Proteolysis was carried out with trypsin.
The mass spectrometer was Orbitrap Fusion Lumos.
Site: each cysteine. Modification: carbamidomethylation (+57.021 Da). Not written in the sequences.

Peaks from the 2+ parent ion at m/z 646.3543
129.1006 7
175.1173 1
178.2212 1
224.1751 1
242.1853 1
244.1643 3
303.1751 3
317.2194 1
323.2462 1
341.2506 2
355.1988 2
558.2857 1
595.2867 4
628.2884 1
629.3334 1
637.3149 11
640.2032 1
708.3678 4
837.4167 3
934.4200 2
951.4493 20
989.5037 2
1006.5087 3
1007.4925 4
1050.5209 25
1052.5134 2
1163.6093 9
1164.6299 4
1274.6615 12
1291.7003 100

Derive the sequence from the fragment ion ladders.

A precursor at m/z 646.3543 with charge 2+ means a neutral mass of 1290.694 Da.

The y-ion series, read from the C-terminus, with a start of 19.018 (water plus a proton):
y1 175.1173: +156.0995 = R
y2 303.1751: +128.0578 = Q
y4 595.2867: +292.1116 = tentatively E + Y, order unknown
y5 708.3678: +113.0811 = L/I
y6 837.4167: +129.0489 = E
y7 951.4493: +114.0326 = N
y8 1050.5209: +99.0716 = V
y9 1163.6093: +113.0884 = L/I
From the last y ion to the intact peptide (MH+): 128.09 = K

b ions read from the N-terminal end; the starting point is a proton (1.007):
b2 242.1853: +241.1780 = tentatively K + L/I, order unknown
b3 341.2506: +99.0653 = V

Together the steps give KLVNEL<292.1116>QR, with each open stretch written as its mass. L = Leu or Ile.

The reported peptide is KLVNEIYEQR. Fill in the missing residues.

The gap of 292.1116 is YE, calculated 292.106.
Total: 1290.693 Da calculated, 1290.694 Da from the precursor.

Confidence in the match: 99%
Ion assignments: 175.1173 -> y1+, 303.1751 -> y2+, 595.2867 -> y4+, 708.3678 -> y5+, 837.4167 -> y6+, 951.4493 -> y7+, 1050.5209 -> y8+, 1163.6093 -> y9+, 242.1853 -> b2+, 341.2506 -> b3+, 934.4200 -> y7-NH3+, 224.1751 -> b2-H2O+, 323.2462 -> b3-H2O+, 1291.7003 -> parent+